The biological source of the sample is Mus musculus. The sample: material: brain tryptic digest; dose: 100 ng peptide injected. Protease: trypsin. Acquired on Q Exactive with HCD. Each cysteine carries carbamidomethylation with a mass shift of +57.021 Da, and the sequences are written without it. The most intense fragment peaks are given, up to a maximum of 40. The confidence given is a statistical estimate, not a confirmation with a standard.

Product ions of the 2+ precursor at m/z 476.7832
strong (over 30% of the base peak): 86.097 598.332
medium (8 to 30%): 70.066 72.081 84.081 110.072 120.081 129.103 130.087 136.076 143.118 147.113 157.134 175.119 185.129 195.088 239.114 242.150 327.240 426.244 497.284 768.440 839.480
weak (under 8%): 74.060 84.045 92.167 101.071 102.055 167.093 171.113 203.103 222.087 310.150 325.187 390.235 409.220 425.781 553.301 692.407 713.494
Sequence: IAGITAPPGR
Conf.: firm, 99%
Calculated monoisotopic mass: 951.5502 Da | Error: +1.8 ppm | Observed mass: 951.552 Da
Interpreted peaks: Imm-P = 70.07 | Imm-T = 74.06 | Imm-L/I = 86.10 | internal-GI-CO = 143.12 | a2 = 157.13 | internal-GI = 171.11 | y1 = 175.12 | b2 = 185.13 | b3 = 242.15 | y4-NH3 = 409.22 | y4 = 426.24 | y5 = 497.28 | y6 = 598.33 | y8 = 768.44 | y9 = 839.48